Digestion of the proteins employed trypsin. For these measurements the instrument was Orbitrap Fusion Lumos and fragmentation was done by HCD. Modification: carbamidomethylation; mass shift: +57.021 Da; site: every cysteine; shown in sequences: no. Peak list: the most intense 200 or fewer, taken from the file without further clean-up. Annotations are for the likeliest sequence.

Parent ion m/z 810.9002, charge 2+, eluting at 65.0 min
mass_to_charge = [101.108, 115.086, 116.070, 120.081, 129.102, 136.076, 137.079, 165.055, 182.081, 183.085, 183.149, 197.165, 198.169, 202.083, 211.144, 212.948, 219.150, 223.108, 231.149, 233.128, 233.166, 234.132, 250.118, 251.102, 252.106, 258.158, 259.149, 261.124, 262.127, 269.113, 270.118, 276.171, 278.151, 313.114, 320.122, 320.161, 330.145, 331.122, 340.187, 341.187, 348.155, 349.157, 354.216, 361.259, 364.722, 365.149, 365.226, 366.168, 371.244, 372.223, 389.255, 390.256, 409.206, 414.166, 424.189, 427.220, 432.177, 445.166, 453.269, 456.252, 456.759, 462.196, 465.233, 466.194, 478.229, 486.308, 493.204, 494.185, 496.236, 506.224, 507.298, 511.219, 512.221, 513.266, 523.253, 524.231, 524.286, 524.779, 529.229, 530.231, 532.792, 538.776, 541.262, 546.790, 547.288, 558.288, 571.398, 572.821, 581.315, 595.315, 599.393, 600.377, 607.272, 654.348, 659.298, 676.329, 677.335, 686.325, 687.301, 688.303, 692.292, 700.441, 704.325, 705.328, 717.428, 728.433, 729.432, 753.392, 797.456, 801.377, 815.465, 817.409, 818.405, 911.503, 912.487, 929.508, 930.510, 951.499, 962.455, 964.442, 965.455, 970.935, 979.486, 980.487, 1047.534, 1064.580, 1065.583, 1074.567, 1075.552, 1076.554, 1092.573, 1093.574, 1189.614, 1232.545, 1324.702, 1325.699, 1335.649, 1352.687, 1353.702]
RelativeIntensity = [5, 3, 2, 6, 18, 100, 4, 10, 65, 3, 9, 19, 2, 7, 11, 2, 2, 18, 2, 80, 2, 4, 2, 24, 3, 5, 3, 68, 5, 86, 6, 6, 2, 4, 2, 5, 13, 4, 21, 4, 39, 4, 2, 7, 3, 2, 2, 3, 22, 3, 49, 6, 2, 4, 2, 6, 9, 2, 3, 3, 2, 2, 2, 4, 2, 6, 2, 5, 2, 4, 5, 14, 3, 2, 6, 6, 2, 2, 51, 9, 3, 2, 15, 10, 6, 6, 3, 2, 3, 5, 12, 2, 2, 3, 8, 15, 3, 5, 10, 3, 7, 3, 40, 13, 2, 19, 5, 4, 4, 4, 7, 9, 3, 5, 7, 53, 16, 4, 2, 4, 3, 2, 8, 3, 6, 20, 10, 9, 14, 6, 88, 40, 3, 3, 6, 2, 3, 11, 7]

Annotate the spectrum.
101.108 a1 | 120.081 imm F | 136.076 imm Y | 137.079 imm Y 13C | 182.081 y1 | 183.085 y1 13C | 183.149 int LP-CO | 202.083 int SN | 211.144 int LP | 233.128 int YP-CO | 234.132 int YP-CO 13C | 251.102 y2-H2O | 252.106 y2-H2O 13C | 258.158 b2-H2O | 261.124 int YP | 262.127 int YP 13C | 269.113 y2 | 270.118 y2 13C | 276.171 b2 | 330.145 int PYS-H2O | 340.187 int PLE | 341.187 int PLE 13C | 348.155 int PYS | 349.157 int PYS 13C | 361.259 a3 | 364.722 b6++ | 365.149 int SNY | 365.226 b6++ 13C | 371.244 b3-H2O | 389.255 b3 | 390.256 b3 13C | 414.166 y3-H2O | 424.189 int YPY | 427.220 int PLES | 432.177 y3 | 453.269 int LPLE | 456.252 b8-H2O++ | 462.196 int SNYP | 486.308 b4 | 494.185 int ESNY | 511.219 y4-H2O | 512.221 y4-H2O 13C | 529.229 y4 | 530.231 y4 13C | 541.262 int PLESN | 546.790 b9++ | 547.288 b9++ 13C | 571.398 a5 | 595.315 b10++ | 599.393 b5 | 692.292 y5 | 700.441 a6 | 704.325 int PLESNY | 705.328 int PLESNY 13C | 728.433 b6 | 729.432 b6 13C | 797.456 b7-H2O | 815.465 b7 | 911.503 b8-H2O | 912.487 b8-NH3 | 929.508 b8 | 930.510 b8 13C | 1064.580 a9 | 1065.583 a9 13C | 1074.567 b9-H2O | 1075.552 b9-NH3 | 1076.554 b9-NH3 13C | 1092.573 b9 | 1093.574 b9 13C | 1232.545 y10 | 1324.702 a11 | 1325.699 a11 13C | 1352.687 b11 | 1353.702 b11 13C

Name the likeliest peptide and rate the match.
KFLPLESNYPYSY, 0.99

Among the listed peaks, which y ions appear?
y1, y2, y3, y4, y5 and y10.

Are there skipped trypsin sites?
1 altogether: after K1.

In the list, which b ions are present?
b2, b3, b4, b5, b6, b7, b8, b9, b10 and b11.